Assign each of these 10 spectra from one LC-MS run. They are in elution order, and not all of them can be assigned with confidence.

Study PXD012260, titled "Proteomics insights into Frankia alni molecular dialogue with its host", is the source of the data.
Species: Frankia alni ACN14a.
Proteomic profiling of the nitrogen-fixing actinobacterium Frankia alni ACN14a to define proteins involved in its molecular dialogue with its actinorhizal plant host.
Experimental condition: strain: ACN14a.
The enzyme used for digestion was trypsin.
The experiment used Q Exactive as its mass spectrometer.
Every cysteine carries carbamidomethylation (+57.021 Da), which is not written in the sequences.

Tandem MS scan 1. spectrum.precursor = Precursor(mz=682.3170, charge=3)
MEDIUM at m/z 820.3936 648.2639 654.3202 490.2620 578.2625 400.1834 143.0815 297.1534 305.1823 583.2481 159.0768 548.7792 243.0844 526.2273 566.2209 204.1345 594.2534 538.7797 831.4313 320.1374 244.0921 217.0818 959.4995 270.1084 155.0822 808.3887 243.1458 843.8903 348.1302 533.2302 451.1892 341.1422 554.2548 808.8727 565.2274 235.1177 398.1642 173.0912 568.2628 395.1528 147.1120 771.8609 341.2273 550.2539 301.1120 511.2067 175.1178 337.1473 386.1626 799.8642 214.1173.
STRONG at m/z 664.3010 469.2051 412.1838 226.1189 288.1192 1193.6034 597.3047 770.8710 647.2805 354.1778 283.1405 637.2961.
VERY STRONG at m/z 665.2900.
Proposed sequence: AATDAGW(+15.99)YPHQNQVGQTGK
P(correct): 70%
What each peak is:
ion	m/z
y1	147.1120
y2	204.1345
y3	305.1823
y5	490.2620
y8	831.4313
y9	959.4995
y10^2+	548.7792
y11	1193.6034
y11^2+	597.3047
y14^2+	808.3887
b2	143.0815
y13-H2O^2+	770.8710
y14-NH3^2+	799.8642
b3-H2O	226.1189
b4-H2O	341.1422
b5-H2O	412.1838
b6-H2O	469.2051
internal DAG	244.0921
internal ATD-H2O	270.1084
internal ATD	288.1192

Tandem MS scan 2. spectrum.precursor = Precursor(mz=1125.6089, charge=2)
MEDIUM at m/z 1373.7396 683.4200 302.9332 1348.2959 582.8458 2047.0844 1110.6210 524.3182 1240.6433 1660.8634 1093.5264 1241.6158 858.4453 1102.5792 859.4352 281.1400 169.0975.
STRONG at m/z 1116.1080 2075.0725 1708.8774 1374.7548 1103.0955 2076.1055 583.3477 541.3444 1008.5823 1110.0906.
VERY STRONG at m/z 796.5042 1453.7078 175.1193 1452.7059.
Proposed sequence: AGTASALSQAPERPDIAAPAVVR with an M+2 precursor
P(correct): 65%
Other possibilities: AGTASALSQ(+0.98)APERPDIAAPAVVR with an M+1 precursor (25%)
The 1 Da shift has two readings: isotope or deamidation.
Source protein: Alpha/beta hydrolase domain-containing protein (FRAAL0319, Q0RTV3)
What each peak is (first sequence):
ion	m/z
y1	175.1193
y5	541.3444
y7	683.4200
y8	796.5042
y10	1008.5823
y11^2+	582.8458
b15	1452.7059
y5-NH3	524.3182
y13-NH3	1373.7396
internal AP	169.0975
y11^2+ M+1	583.3477
y13-NH3 M+1	1374.7548
b15 M+1	1453.7078

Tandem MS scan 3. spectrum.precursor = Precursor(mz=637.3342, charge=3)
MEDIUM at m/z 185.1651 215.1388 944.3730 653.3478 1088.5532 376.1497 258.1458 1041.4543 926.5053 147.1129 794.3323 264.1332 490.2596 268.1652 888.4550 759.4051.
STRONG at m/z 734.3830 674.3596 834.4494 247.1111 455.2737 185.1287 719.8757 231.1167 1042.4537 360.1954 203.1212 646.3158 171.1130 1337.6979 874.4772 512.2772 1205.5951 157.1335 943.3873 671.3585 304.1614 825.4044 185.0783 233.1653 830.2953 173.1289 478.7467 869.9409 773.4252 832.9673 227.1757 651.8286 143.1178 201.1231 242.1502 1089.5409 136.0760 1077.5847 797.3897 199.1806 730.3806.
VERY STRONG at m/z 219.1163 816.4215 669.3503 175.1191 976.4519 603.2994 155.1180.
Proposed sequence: VAAAEPSVLDGLDPDQRR with an M+1 precursor
P(correct): 75%
What each peak is:
ion	m/z
y1	175.1191
y5	671.3585
y8^2+	478.7467
y13^2+	734.3830
y16^2+	869.9409
b2	171.1130
b3	242.1502
y5-H2O	653.3478
a2	143.1178

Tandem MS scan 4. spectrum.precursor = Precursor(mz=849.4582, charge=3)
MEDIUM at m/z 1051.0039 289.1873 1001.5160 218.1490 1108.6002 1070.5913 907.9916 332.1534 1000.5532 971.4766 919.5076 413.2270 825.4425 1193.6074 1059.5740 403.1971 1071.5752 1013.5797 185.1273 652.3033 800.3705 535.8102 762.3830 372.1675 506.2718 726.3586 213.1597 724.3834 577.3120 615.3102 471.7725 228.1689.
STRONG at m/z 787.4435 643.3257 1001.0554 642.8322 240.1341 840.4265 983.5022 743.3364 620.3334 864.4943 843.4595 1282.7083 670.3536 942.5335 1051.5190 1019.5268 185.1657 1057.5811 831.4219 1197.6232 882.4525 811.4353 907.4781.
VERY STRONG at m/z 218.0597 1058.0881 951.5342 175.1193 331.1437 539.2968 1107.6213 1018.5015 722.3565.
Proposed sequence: RIGFVAAQVAGAGGTAVCAPIAPYAR with an M+2 precursor
P(correct): 80%
What each peak is:
ion	m/z
y1	175.1193
y4	506.2718
y5	577.3120
y7	787.4435
y9	1018.5015
b9	942.5335
b9^2+	471.7725
b10	1013.5797
b11	1070.5913
b11^2+	535.8102
b15-NH3^2+	670.3536
b23-H2O^2+	1059.5740

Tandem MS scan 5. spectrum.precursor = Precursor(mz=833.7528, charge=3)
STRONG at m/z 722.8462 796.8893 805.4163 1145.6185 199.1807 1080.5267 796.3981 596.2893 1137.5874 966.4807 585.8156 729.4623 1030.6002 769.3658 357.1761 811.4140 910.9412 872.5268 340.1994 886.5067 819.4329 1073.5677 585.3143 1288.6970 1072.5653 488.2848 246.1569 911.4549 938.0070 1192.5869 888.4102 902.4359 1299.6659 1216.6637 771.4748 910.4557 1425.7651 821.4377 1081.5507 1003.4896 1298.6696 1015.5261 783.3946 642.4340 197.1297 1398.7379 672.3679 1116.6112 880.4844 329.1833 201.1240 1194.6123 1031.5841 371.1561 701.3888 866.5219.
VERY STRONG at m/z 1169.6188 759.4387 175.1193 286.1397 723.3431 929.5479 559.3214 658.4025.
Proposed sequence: AVDAPSPTGPDTTAADTGLTVAELAR with an M+2 precursor
P(correct): 99%
Modifications: none; Monoisotopic mass: 2496.2344 Da; Backbone bonds with an ion: 13 of 25; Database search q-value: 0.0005; Source protein: Uncharacterized protein (FRAAL1317, Q0RR45); Order taken from the database: A1-D3, P5-G9, P10-A14, T20-V21, E23-L24
What each peak is:
ion	m/z
y1	175.1193
y2	246.1569
y4	488.2848
y5	559.3214
y7	759.4387
y8	872.5268
y9	929.5479
y10	1030.6002
y11	1145.6185
y12	1216.6637
b3	286.1397
b4	357.1761
b9	796.3981
a4	329.1833
internal DAPS	371.1561

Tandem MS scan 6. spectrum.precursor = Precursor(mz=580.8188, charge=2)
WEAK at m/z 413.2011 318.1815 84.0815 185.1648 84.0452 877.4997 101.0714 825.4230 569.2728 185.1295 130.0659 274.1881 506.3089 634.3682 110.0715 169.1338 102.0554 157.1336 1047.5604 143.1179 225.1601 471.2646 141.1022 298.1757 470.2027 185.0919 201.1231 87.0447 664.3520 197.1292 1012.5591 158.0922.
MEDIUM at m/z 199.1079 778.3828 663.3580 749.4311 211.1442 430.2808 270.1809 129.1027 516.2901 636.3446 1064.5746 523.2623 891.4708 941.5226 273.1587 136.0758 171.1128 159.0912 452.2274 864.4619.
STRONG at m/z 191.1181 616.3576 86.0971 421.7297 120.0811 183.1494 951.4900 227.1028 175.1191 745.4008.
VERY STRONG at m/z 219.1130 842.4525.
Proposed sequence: FAVPEWGVVR with an M+1 precursor
P(correct): 99%
Modifications: none; Monoisotopic mass: 1158.6186 Da; Backbone bonds with an ion: 8 of 9; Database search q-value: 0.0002; Order taken from the database: G7-V8
What each peak is:
ion	m/z
y1	175.1191
y2	274.1881
y4	430.2808
y5	616.3576
y6	745.4008
y7	842.4525
y7^2+	421.7297
y8	941.5226
y8^2+	471.2646
y9	1012.5591
b2	219.1130
b3	318.1815
y1-NH3	158.0922
y7-NH3	825.4230
a2	191.1181
internal AV-CO	143.1179
internal VP-CO	169.1338
internal AV	171.1128
internal VP	197.1292
internal PE-CO	199.1079
internal PE	227.1028
internal PEWG	470.2027
internal PEWGV	569.2728
E-H2O immonium	84.0452
E immonium	102.0554
F immonium	120.0811
W immonium	159.0912

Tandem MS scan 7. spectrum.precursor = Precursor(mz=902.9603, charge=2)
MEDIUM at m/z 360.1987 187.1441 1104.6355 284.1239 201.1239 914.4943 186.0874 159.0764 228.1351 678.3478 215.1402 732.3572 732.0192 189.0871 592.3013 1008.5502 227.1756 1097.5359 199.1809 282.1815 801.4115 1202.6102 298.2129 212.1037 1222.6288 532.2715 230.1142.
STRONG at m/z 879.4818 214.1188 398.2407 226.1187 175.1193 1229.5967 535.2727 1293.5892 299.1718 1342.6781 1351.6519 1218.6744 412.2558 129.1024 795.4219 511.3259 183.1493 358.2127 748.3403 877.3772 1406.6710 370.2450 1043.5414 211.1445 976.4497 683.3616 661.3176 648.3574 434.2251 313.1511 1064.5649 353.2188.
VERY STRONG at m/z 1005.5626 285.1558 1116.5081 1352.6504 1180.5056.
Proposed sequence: VNAILIGM(+15.99)VESGQWDR with an M+1 precursor
P(correct): 99%
Modifications: oxidation on M8; Monoisotopic mass: 1802.8985 Da; Backbone bonds with an ion: 9 of 15; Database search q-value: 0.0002; Source protein: Short-chain dehydrogenase/reductase SDR (FRAAL1958, Q0RPC5); Order taken from the database: V1-N2, G7-M8, S11-D15
What each peak is:
ion	m/z
y1	175.1193
y6	748.3403
y7	877.3772
y8	976.4497
y10	1180.5056
y11	1293.5892
y12	1406.6710
b2	214.1188
b3	285.1558
b4	398.2407
b5	511.3259
y10-CH4SO	1116.5081
y11-CH4SO	1229.5967
y12-CH4SO	1342.6781
a4	370.2450
internal AIL	298.2129
internal NAI	299.1718
internal NAIL	412.2558

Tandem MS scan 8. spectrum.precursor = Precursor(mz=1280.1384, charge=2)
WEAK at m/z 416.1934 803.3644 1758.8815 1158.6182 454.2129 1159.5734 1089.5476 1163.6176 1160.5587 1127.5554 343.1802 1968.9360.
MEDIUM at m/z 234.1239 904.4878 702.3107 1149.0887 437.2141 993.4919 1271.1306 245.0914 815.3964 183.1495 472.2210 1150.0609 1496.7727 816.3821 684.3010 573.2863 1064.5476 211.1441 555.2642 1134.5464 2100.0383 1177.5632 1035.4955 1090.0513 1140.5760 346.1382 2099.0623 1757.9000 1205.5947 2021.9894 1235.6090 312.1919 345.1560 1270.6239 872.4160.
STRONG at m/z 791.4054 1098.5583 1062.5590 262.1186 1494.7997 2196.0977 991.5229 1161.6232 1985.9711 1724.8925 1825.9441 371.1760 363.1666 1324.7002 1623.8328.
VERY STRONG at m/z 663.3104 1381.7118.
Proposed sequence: NFTPICTTELGYVASIKPEFDR with an M+1 precursor
P(correct): 99%
Modifications: only the fixed ones; Monoisotopic mass: 2557.2523 Da; Backbone bonds with an ion: 17 of 21; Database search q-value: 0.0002; Source protein: Anti-oxydant protein, AhpC/TSA family (FRAAL0302, Q0RTW8); Order taken from the database: N1-F2, P18-E19, F20-R22
What each peak is:
ion	m/z
y3	437.2141
y5	663.3104
y6	791.4054
y7	904.4878
y8	991.5229
y9	1062.5590
y10	1161.6232
y11	1324.7002
y12	1381.7118
y13	1494.7997
y14	1623.8328
y15	1724.8925
y16	1825.9441
y17	1985.9711
y17^2+	993.4919
y18	2099.0623
y19	2196.0977
y19^2+	1098.5583
y20^2+	1149.0887
b2	262.1186
b3	363.1666
b10	1177.5632
y17-NH3	1968.9360
y19-H2O^2+	1089.5476
y19-NH3^2+	1090.0513
y20-NH3^2+	1140.5760
b2-NH3	245.0914
b3-H2O	345.1560
b3-NH3	346.1382
b7-H2O	816.3821
a2	234.1239
precursor-H2O^2+	1270.6239
precursor-NH3^2+	1271.1306
internal PI-CO	183.1495
internal PI	211.1441
internal TPI	312.1919
internal PIC	371.1760
internal TPIC	472.2210
internal PICTTE	702.3107

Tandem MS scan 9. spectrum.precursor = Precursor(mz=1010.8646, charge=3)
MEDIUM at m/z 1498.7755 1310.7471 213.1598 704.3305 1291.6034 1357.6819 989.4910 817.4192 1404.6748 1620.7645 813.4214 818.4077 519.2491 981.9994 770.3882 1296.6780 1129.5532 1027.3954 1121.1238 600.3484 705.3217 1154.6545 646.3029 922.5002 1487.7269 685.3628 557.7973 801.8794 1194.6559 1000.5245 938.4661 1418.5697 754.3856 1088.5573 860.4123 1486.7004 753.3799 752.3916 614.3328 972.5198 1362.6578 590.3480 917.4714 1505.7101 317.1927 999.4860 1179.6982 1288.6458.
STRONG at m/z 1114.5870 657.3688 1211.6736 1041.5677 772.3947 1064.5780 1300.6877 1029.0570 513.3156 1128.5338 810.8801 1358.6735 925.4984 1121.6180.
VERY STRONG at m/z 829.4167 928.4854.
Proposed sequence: LTRENAQGEEYLTDVVGLLVGDGSPVAAR with an M+1 precursor
P(correct): 90%
Modifications: none; Monoisotopic mass: 3028.5465 Da; Backbone bonds with an ion: 20 of 28; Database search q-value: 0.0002; Source protein: Bifunctional protein GlmU (glmU, Q0RCC2); Order taken from the database: L1-N5, G8-E9, P25-V26, A27-R29
What each peak is:
ion	m/z
y3	317.1927
y5	513.3156
y6	600.3484
y7	657.3688
y8	772.3947
y9	829.4167
y10	928.4854
y11	1041.5677
y12	1154.6545
y13	1211.6736
y14	1310.7471
b5	614.3328
b6	685.3628
b7	813.4214
b9	999.4860
b10	1128.5338
b11	1291.6034
b11^2+	646.3029
b12	1404.6748
b13	1505.7101
b14	1620.7645
b14^2+	810.8801
b15^2+	860.4123
b17^2+	938.4661
y8-H2O	754.3856
y13-NH3	1194.6559
b13-H2O	1487.7269
b14-H2O^2+	801.8794
internal LV	213.1598

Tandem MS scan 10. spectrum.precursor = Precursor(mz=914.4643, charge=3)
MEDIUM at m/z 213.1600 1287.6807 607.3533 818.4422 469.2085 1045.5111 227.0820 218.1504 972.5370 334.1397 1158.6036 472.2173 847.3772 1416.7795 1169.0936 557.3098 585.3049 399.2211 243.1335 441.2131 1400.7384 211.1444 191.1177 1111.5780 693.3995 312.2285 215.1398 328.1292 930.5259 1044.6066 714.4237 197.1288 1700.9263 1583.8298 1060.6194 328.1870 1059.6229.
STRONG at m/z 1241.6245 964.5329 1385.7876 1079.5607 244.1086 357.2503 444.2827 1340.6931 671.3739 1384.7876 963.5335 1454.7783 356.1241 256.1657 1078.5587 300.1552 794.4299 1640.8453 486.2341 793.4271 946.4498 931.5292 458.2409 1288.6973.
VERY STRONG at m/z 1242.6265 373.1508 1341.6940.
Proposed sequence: IAAFDYDGSVSDIPLDKIFPQLDAK with an M+3 precursor
P(correct): 85%
Modifications: none; Monoisotopic mass: 2737.3851 Da; Backbone bonds with an ion: 7 of 24; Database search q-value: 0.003; Source protein: Uncharacterized protein (FRAAL6510, Q0RBQ1); Order taken from the database: I1-A3, F4-I13, P14-D16, P20-D23, A24-K25
What each peak is:
ion	m/z
y2	218.1504
y6	671.3739
y7	818.4422
y8	931.5292
y9	1059.6229
y12	1384.7876
b3	256.1657
y9 M+1	1060.6194
y12 M+1	1385.7876